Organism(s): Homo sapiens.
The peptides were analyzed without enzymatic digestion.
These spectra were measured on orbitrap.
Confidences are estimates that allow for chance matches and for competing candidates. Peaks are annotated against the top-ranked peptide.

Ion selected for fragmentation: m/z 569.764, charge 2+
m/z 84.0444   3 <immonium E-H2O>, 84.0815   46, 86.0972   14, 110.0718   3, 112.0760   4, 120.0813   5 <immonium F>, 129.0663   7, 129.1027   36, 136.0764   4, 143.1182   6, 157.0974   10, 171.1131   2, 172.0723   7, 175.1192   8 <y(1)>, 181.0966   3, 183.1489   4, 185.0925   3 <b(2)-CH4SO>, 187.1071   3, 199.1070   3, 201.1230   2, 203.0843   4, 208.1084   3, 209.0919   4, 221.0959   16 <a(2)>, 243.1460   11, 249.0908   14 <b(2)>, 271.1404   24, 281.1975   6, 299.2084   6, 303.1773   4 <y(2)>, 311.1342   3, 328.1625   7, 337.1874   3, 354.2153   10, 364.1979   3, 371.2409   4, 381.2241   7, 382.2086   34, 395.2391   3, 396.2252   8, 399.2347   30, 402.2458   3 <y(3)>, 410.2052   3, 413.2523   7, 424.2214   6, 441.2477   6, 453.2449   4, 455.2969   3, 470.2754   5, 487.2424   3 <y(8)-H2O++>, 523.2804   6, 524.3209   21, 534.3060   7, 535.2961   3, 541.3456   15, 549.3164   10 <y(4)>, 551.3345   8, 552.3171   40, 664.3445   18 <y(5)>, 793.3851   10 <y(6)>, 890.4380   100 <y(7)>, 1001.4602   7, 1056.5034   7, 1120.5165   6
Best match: M(ox)TPEDFVQR (99%)
Modifications: oxidation on M1; Molecular formula: C48H75N13O17S; Cleavages seen: 7 of 8; From protein: Electrogenic aspartate/glutamate antiporter SLC25A12, mitochondrial (SLC25A12, O75746); Protein positions: 34-42; Stretches of unproven order: M1-T2